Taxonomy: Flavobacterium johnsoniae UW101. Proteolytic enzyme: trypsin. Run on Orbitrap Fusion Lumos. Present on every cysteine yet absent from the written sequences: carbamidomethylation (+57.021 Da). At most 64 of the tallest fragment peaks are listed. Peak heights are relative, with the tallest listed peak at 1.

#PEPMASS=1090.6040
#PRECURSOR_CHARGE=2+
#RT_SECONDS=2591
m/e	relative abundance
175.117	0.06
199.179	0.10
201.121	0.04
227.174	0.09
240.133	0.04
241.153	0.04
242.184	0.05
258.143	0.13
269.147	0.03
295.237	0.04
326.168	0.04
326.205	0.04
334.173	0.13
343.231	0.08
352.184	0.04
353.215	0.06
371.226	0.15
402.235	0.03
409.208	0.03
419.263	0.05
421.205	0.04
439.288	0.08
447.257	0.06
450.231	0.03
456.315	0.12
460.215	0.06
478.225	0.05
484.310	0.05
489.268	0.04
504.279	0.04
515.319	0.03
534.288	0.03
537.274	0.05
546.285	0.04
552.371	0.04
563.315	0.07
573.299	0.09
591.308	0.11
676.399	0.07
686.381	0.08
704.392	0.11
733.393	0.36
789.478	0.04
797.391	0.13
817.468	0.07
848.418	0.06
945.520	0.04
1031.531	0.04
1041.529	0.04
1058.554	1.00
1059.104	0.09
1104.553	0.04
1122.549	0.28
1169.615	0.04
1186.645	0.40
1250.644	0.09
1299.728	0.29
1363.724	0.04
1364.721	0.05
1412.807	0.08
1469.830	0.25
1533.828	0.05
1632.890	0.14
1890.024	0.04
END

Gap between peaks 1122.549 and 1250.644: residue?
Gap 128.095: lysine (K), residue mass 128.095.

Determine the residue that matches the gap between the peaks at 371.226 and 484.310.
The spacing comes out at 113.084. That corresponds to leucine or isoleucine (L/I), residue mass 113.084.

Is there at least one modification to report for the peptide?
Yes. Modification entry: oxidation on M15.

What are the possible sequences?
ILSGLYGLLKPLDLM(ox)QAYR, very high

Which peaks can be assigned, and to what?
175.12 y1, 199.18 a2, 227.17 b2, 240.13 internal LSG-H2O, 258.14 internal LSG, 326.17 internal PLD, 334.17 internal GLY, 343.23 a4, 353.22 b4-H2O, 371.23 b4, 421.21 internal SGLY, 447.26 internal LYGL, 456.32 a5, 460.22 internal LM(ox)QA, 484.31 b5, 537.27 y4, 676.40 a7, 686.38 b7-H2O, 704.39 b7, 733.39 y6-CH4SO, 789.48 a8, 797.39 y6, 817.47 b8, 848.42 y7-CH4SO, 1058.55 y9-CH4SO, 1122.55 y9, 1186.65 y10-CH4SO, 1250.64 y10, 1299.73 y11-CH4SO, 1363.72 y11, 1364.72 y11 iso1, 1412.81 y12-CH4SO, 1469.83 y13-CH4SO, 1533.83 y13, 1632.89 y14-CH4SO, 1890.02 y17-CH4SO

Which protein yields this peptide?
UPF0246 protein Fjoh_4905 (Fjoh_4905, A5FA67), residues 110 to 128.

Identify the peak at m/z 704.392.
The ion observed at m/z 704.392 is b7. It represents the first 7 residues (ILSGLYG), charge 1+.

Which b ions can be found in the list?
b2, b4, b5, b7 and b8.